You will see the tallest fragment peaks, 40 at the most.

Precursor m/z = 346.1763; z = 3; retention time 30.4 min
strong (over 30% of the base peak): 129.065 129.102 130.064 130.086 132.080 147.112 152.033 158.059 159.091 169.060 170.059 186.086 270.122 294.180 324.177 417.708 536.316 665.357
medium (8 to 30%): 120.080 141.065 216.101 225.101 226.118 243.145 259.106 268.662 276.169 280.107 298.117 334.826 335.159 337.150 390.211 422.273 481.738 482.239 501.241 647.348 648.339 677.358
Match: GQWENKFK
Match confidence: 99%
PTMs: none
Formula: C48H69N13O13
Monoisotopic mass: 1035.5138 Da
Cleavages seen: 6 of 7
Protein match: Serpin B4 (SERPINB4, P48594)
Position in protein: 184-191
Taxon: Homo sapiens
Measured neutral mass: 1035.507 Da
Stretches of unproven order: G1-Q2
Identified fragments:
- 147.112: y1 +K
- 294.180: y2 +F
- 422.273: y3 +K
- 536.316: y4 +N
- 268.662: y4^2
- 665.357: y5 +E
- 186.086: b2 +GQ
- 129.102: y1-18
- 130.086: y1-17
- 276.169: y2-18
- 647.348: y5-18
- 324.177: y5-18^2
- 417.708: y6-17^2
- 481.738: y7-17^2
- 169.060: b2-17
- 243.145: internal NK
- 390.211: internal NKF
- 120.080: F immonium
- 159.091: W immonium
- 482.239: y7-17^2 iso1

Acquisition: The sample originates from Homo sapiens. The proteins had been digested by trypsin. The method of fragmentation was HCD.